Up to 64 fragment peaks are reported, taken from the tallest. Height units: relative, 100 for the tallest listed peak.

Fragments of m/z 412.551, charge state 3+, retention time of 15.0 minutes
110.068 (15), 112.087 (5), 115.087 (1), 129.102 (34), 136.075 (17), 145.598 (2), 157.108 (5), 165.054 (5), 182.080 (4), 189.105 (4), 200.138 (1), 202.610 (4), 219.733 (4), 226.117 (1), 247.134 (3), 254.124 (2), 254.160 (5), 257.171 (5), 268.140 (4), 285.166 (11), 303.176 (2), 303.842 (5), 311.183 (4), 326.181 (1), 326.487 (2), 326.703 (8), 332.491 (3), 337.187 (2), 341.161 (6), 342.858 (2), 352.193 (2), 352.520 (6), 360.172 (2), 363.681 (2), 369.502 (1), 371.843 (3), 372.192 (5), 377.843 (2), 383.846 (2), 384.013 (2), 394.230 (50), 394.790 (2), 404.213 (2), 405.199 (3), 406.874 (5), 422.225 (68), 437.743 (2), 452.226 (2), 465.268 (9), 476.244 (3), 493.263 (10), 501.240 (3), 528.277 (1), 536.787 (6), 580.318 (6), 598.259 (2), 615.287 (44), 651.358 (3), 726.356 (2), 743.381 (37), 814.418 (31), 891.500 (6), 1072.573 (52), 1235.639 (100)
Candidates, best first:
- RQHAKNRYY: 99%
Share of listed intensity explained: 68%; Backbone bonds with an ion: 7 of 8; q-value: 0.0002; Protein match: NADH dehydrogenase [ubiquinone] 1 beta subcomplex subunit 10 (NDUFB10, O96000); Position in protein: 48-56; Species: Homo sapiens; Precursor neutral mass: 1234.631 Da; Order not fixed by the main ion series: R1-Q2
Explained peaks: 182.08 -> y1; 501.24 -> y3; 615.29 -> y4; 743.38 -> y5; 372.19 -> y5 2+; 814.42 -> y6; 476.24 -> y7 2+; 285.17 -> b2; 422.23 -> b3; 493.26 -> b4; 247.13 -> b4 2+; 311.18 -> b5 2+; 891.50 -> b7; 598.26 -> y4-NH3; 726.36 -> y5-NH3; 363.68 -> y5-NH3 2+; 268.14 -> b2-NH3; 404.21 -> b3-H2O; 405.20 -> b3-NH3; 202.61 -> b3-H2O 2+; 437.74 -> b7-NH3 2+; 257.17 -> a2; 394.23 -> a3; 465.27 -> a4; 406.87 -> precursor-NH3 3+; 1235.64 -> precursor; 200.14 -> int AK; 112.09 -> imm(R-NH3); 136.08 -> imm(Y)

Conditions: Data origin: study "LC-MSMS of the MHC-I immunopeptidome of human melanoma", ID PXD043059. Sample origin: Homo sapiens. Sample details: extract: MHC class I immunoprecipitated peptides. These peptides were analyzed without prior protease digestion. MS instrument: orbitrap.